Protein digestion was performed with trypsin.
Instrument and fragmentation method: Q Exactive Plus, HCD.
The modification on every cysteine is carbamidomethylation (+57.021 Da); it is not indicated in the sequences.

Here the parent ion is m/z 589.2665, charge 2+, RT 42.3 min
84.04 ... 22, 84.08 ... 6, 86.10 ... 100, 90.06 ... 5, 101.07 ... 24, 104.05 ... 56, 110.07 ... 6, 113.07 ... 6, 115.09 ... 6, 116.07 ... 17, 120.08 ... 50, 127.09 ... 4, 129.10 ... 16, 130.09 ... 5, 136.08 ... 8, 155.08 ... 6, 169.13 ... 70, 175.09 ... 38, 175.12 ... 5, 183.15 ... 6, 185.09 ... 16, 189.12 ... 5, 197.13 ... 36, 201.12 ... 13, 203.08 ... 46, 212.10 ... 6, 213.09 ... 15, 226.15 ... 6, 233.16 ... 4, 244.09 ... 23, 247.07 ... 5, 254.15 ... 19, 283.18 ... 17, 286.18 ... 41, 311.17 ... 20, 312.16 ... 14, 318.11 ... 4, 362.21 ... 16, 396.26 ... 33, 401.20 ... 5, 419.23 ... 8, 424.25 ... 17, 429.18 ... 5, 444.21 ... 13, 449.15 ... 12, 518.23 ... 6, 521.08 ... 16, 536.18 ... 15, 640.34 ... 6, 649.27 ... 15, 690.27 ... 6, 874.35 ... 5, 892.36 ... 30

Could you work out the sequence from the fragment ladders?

The precursor sits at m/z 589.2665 with charge 2+, so the neutral mass is 1176.518 Da.

Start at 19.018 (water plus a proton) and follow the y series from the C-terminus:
y1 90.06: +71.04 = A
y2 189.12: +99.06 = V
y3 286.18: +97.06 = P
y4 401.20: +115.02 = D
Delta mass, final y ion to intact peptide (MH+): 776.33 = a gap (residues unknown)

b series, N-terminal residue first, counted from a proton (1.007):
b2 203.08: +202.07 = a gap that could be A + M, or D + S
b4 449.15: +246.07 = a gap that could be D + M
b5 536.18: +87.03 = S
b6 649.27: +113.09 = L/I
b8 892.36: +243.09 = a gap that could be D + Q, or E + N, or G + W
Last b -> MH+ - H2O (whole peptide): 267.16 = a gap (residues unknown)

From b 649.27, y 401.20 and the neutral mass: 128.06 = Q

Partial sequence: <202.07><246.07>SLQDPVA. L is written for L/I.

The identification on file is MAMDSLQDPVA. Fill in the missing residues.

Gap 202.07 -> MA (202.078)
Gap 246.07 -> MD (246.067)
Whole peptide: calculated 1176.515 Da, measured 1176.518.

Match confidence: 99%
Peak annotations:
84.04,Q-NH3 immonium
86.10,L/I immonium
90.06,y1
101.07,Q immonium
104.05,M immonium
175.09,a2
189.12,y2
203.08,b2
286.18,y3
312.16,int. DPV
318.11,int. AMD
401.20,y4
444.21,int. DSLQ
449.15,b4
536.18,b5
649.27,b6
874.35,b8-H2O
892.36,b8